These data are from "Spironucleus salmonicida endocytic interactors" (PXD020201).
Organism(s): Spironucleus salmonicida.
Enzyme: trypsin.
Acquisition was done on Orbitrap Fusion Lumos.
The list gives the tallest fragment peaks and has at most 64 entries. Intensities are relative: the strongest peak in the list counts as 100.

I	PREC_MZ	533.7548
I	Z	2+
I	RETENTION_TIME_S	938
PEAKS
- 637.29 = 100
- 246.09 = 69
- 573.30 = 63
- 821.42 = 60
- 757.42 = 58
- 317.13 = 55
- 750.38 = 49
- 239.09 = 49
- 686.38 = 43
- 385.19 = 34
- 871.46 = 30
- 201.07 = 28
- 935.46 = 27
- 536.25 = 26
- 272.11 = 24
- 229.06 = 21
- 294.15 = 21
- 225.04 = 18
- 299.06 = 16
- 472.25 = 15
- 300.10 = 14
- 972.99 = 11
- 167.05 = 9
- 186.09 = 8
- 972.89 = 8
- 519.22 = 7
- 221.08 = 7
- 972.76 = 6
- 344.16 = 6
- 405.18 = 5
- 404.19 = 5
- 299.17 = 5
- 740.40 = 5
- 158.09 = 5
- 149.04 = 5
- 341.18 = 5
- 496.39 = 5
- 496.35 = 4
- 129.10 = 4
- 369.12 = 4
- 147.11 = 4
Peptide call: MNALTNQM[Oxidation]K (prob. 99%)
Formula: C42H75N13O15S2
Calculated monoisotopic mass: 1065.4947 Da
Error: +0.3 ppm
Intensity explained: 75%
Backbone bonds with an ion: 7 of 8
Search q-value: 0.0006
From protein: Dynein heavy chain (SS50377_11139, V6M597)
Fragment assignments: 147.11 = y1, 294.15 = y2, 536.25 = y4, 637.29 = y5, 750.38 = y6, 821.42 = y7, 935.46 = y8, 246.09 = b2, 317.13 = b3, 129.10 = y1-H2O, 404.19 = y3-H2O, 405.18 = y3-NH3, 472.25 = y4-CH4SO, 519.22 = y4-NH3, 573.30 = y5-CH4SO, 686.38 = y6-CH4SO, 757.42 = y7-CH4SO, 871.46 = y8-CH4SO, 229.06 = b2-NH3, 300.10 = b3-NH3, 158.09 = int(NA-CO), 186.09 = int(NA), 299.17 = int(NAL), 344.16 = int(TNQ)